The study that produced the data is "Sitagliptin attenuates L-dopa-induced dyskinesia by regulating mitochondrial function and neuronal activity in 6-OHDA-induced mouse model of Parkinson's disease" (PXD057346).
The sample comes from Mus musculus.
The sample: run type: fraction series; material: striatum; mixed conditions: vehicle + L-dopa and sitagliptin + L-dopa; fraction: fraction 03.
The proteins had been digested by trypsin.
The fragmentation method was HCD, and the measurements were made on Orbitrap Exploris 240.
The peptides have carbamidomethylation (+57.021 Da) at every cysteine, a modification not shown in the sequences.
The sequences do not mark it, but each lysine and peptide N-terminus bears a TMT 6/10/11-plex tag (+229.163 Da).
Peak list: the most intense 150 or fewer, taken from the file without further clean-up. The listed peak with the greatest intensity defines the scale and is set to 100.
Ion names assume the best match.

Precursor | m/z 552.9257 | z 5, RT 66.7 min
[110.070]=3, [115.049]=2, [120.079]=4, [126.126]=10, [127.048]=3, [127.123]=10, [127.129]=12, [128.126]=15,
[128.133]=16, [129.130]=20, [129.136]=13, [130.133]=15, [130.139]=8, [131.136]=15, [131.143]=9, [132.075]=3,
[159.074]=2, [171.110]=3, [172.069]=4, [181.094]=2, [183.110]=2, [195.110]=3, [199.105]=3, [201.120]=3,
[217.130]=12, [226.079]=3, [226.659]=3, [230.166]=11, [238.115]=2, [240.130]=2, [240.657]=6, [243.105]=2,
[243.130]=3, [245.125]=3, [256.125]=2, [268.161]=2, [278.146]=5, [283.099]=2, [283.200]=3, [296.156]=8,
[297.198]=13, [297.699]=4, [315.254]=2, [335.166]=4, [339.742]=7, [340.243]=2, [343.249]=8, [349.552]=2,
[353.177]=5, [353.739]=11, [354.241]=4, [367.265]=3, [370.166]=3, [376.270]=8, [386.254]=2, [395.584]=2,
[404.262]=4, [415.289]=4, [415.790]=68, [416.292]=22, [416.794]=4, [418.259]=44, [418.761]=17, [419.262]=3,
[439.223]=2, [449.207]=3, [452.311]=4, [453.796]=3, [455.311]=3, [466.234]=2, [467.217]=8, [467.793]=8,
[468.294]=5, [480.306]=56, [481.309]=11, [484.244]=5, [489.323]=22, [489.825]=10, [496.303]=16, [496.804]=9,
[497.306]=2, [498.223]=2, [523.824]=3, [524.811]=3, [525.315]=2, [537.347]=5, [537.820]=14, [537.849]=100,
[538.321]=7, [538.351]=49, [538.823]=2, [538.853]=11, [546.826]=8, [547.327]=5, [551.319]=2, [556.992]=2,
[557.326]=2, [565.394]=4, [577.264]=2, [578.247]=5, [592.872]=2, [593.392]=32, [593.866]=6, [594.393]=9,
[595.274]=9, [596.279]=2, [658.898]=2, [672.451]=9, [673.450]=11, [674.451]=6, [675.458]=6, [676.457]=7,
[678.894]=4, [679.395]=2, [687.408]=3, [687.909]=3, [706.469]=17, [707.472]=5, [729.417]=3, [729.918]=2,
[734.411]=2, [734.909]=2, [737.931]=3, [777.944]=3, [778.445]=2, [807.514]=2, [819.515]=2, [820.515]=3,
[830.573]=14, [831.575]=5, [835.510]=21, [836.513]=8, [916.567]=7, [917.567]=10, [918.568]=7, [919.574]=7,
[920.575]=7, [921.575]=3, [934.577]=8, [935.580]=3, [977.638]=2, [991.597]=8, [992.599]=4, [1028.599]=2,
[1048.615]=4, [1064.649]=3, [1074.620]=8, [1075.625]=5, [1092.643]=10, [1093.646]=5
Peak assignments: 376.270 [y1] | 367.265 [y2^2] | 830.573 [y3] | 415.790 [y3^2] | 977.638 [y4] | 489.323 [y4^2] | 537.849 [y5^2] | 658.898 [y7^2] | 687.408 [y8^2] | 737.931 [y9^2] | 556.992 [y11^3] | 343.249 [b1] | 480.306 [b2] | 240.657 [b2^2] | 593.392 [b3] | 297.198 [b3^2] | 706.469 [b4] | 353.739 [b4^2] | 835.510 [b5] | 418.259 [b5^2] | 934.577 [b6] | 467.793 [b6^2] | 991.597 [b7] | 496.303 [b7^2] | 1092.643 [b8] | 546.826 [b8^2] | 678.894 [y8-17^2] | 729.417 [y9-17^2] | 777.944 [y10-17^2] | 916.567 [b6-18] | 537.820 [b8-18^2] | 315.254 [a1] | 452.311 [a2] | 565.394 [a3] | 807.514 [a5] | 1064.649 [a8] | 159.074 [GT internal] | 171.110 [TP-28 internal] | 172.069 [GN internal] | 181.094 [TP-18 internal] | 195.110 [PP internal] | 199.105 [TP internal] | 217.130 [PF-28 internal] | 238.115 [GTP-18 internal] | 243.105 [NQ internal] | 243.130 [IE internal] | 245.125 [PF internal] | 256.125 [GTP internal] | 278.146 [TPP-18 internal] | 296.156 [TPP internal] | 353.177 [GTPP internal] | 370.166 [PTGN internal] | 455.311 [PK internal] | 467.217 [PPTGN internal] | 498.223 [PTGNQ internal] | 595.274 [PPTGNQ internal] | 110.070 [imm(H)] | 120.079 [imm(F)] | 230.166 [whole tag] | 126.126 [reporter ion] | 127.123 [reporter ion] | 127.129 [reporter ion] | 128.126 [reporter ion] | 128.133 [reporter ion] | 129.130 [reporter ion] | 129.136 [reporter ion] | 130.133 [reporter ion] | 130.139 [reporter ion] | 131.136 [reporter ion] | 131.143 [reporter ion] | 297.699 [b3^2 13C] | 354.241 [b4^2 13C] | 416.292 [y3^2 13C] | 416.794 [y3^2 13C2] | 418.761 [b5^2 13C] | 419.262 [b5^2 13C2] | 468.294 [b6^2 13C] | 481.309 [b2 13C] | 489.825 [y4^2 13C] | 496.804 [b7^2 13C] | 497.306 [b7^2 13C2] | 538.321 [b8-18^2 13C] | 538.351 [y5^2 13C] | 538.823 [b8-18^2 13C2] | 538.853 [y5^2 13C2] | 547.327 [b8^2 13C] | 557.326 [y11^3 13C] | 594.393 [b3 13C] | 596.279 [PPTGNQ internal 13C] | 679.395 [y8-17^2 13C] | 687.909 [y8^2 13C] | 707.472 [b4 13C] | 729.918 [y9-17^2 13C] | 778.445 [y10-17^2 13C] | 831.575 [y3 13C] | 836.513 [b5 13C] | 935.580 [b6 13C] | 992.599 [b7 13C] | 1093.646 [b8 13C]
Potential peptides:
1. LHIIEVGTPPTGNQPFPKK: 99%
Modified residues: only the fixed ones
Theoretical neutral mass: 2759.6307 Da
Precursor error: -13.9 ppm
Observed mass: 2759.592 Da
Order not fixed by the main ion series: N13-Q14